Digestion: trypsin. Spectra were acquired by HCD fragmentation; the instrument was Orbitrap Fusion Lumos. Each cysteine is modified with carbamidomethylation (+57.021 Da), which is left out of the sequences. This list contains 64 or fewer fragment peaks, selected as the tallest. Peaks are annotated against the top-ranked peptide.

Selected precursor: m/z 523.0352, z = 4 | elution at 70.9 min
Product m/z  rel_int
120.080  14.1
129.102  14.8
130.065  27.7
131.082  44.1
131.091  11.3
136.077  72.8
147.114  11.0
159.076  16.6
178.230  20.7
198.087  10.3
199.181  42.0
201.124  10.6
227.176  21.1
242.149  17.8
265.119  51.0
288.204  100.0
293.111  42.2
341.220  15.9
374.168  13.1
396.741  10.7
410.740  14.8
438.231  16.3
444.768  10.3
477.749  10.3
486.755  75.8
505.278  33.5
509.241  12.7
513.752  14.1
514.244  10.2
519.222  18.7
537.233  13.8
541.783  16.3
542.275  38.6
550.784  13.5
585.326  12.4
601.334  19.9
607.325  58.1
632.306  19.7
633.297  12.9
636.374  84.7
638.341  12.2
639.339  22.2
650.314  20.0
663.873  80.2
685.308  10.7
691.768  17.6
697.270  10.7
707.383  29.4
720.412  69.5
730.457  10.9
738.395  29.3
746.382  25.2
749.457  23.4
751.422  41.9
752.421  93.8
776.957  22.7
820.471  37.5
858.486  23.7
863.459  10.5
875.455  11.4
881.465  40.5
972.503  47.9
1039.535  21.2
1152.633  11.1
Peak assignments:
  288.204 y2 +LR
  601.334 y5 +TPD
  738.395 y6 +H
  875.455 y7 +H
  438.231 y7++
  972.503 y8 +P
  486.755 y8++
  550.784 y9++ +Q
  607.325 y10++ +I
  663.873 y11++ +L
  720.412 y12++ +L
  776.957 y13++ +L
  858.486 y14++ +Y
  159.076 b2 +SA
  374.168 b4 +NT
  537.233 b5 +Y
  650.314 b6 +L
  477.749 y8-H2O++
  541.783 y9-H2O++
  542.275 y9-NH3++
  519.222 b5-H2O
  632.306 b6-H2O
  633.297 b6-NH3
  746.382 b7-NH3
  131.082 a2
  199.181 internal-LL-CO
  227.176 internal-LL
  242.149 internal-IQ
  265.119 internal-TY
  685.308 internal-PHHTPD
  136.077 imm(Y)
Interpretation: SANTYLLLIQPHHTPDLR - 99%
Modified residues: none
Molecular formula: C94H149N27O27
Monoisotopic mass: 2088.1116 Da
Explained intensity: 57%
Observed mass: 2088.112 Da
Cleavage: one end was not made by the enzyme
Residues the ladder does not order: S1-A2, N3-T4, T14-D16, L17-R18